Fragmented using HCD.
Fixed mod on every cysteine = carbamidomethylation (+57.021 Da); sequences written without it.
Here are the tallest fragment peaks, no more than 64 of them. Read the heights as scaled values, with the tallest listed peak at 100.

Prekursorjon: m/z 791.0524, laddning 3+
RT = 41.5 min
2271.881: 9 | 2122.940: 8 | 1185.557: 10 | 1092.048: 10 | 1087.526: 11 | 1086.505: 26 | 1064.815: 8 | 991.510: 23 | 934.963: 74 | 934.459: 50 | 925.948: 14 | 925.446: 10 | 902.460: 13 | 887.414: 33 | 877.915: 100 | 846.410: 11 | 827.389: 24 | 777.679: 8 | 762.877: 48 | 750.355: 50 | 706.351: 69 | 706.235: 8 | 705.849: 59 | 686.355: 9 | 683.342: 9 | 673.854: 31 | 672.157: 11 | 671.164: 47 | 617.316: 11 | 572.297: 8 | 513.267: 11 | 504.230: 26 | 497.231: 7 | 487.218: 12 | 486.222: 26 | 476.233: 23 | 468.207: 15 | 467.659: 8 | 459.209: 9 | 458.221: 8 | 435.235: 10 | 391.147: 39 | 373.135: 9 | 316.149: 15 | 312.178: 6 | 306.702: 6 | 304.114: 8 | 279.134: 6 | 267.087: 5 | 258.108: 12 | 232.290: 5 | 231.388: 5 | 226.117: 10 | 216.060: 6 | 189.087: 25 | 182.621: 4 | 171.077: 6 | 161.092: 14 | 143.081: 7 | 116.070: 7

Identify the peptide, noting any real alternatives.
STSDLLTENPQVAQHPM[Oxidation]APYR
Conf.: 99%

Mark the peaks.
161.092 a2, 171.077 b2-H2O, 189.087 b2, 226.117 internal PQ, 258.108 b3-H2O, 304.114 internal TSD, 316.149 internal SDL, 373.135 b4-H2O, 391.147 b4, 435.235 y3, 458.221 internal LTEN, 476.233 a5, 486.222 b5-H2O, 504.230 b5, 617.316 b6, 673.854 y12-CH4SO++, 705.849 y12++, 706.351 y12++ isotope, 750.355 y6, 762.877 y13++, 827.389 y14++, 877.915 y15++, 887.414 y7, 902.460 y16-CH4SO++, 925.446 y16-H2O++, 925.948 y16-NH3++, 934.459 y16++, 934.963 y16++ isotope, 1086.505 y9, 1092.048 y19++